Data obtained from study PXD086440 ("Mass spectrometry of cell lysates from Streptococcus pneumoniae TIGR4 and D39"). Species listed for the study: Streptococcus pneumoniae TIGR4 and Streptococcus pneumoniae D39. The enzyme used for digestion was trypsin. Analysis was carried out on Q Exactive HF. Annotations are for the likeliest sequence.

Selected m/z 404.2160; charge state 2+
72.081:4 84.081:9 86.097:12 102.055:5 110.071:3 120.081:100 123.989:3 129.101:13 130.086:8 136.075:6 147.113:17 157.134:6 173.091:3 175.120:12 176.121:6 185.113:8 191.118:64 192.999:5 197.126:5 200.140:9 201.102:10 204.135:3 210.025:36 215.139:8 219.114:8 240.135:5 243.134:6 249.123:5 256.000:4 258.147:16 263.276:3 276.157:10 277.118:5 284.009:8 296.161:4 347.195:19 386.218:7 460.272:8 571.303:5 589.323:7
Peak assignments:
imm. K-NH3: 84.081
imm. L/I: 86.097
imm. E: 102.055
imm. F: 120.081
y1-H2O+: 129.101
y1-NH3+: 130.086
y1+: 147.113
a2+: 191.118
b2-H2O+: 201.102
int EI-CO: 215.139
b2+: 219.114
int EI: 243.134
int FE-CO: 249.123
y2-H2O+: 258.147
y2+: 276.157
int FE: 277.118
y3+: 347.195
y5+: 589.323
Likeliest peptide: AFEIAEK
Confidence in the match: 0.99
Share of listed intensity explained: 68% | Source protein: NADP-dependent glyceraldehyde-3-phosphate dehydrogenase (gapN, A0A0H2ZNN4) | Protein positions: 416-422 | Precursor neutral mass: 806.417 Da | Residues whose order the peaks leave open: A1-F2, E3-I4